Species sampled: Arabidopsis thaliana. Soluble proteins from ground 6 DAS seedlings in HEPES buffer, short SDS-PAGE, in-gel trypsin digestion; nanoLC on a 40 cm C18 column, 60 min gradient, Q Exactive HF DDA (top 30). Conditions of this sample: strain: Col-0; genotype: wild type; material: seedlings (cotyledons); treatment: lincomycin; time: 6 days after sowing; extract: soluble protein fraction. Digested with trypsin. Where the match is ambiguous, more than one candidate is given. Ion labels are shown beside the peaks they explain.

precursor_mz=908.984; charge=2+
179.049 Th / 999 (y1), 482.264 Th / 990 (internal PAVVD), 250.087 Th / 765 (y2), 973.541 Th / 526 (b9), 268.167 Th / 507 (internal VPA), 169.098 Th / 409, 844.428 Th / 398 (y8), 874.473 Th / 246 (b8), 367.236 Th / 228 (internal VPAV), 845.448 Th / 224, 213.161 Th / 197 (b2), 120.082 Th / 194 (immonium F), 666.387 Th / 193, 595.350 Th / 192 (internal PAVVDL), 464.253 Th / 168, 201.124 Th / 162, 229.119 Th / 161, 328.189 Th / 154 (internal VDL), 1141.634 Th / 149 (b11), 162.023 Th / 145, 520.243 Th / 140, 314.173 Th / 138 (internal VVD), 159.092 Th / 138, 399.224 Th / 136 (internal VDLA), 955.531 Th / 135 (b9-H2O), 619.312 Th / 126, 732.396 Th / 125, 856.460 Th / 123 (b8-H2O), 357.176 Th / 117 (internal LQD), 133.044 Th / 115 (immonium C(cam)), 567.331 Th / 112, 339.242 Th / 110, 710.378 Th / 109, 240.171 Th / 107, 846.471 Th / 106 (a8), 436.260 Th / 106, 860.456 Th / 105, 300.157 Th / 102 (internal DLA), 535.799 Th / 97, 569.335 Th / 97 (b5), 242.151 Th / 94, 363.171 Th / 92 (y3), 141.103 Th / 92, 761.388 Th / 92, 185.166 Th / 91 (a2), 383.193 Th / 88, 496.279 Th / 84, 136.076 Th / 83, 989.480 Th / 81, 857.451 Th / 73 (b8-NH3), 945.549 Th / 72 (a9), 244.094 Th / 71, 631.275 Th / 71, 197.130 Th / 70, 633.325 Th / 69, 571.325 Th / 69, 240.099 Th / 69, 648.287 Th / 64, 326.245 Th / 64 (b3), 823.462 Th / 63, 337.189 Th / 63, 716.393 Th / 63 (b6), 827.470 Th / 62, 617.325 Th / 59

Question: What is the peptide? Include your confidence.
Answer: VLLQDFTGVPAVVDLAC[+57.0215]
Confidence in the match: high, 99%
Other contenders: nothing close

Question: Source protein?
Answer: Aconitate hydratase 1 (ACO1, Q42560), residues 87 to 103 (not unique: other genes encoding it, 2).

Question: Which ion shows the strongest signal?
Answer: m/z 179.049 = y1; the last residue (C), charge 1+.

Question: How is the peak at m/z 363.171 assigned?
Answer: The annotation at m/z 363.171 is y3, which stands for the last 3 residues (LAC), charge 1+.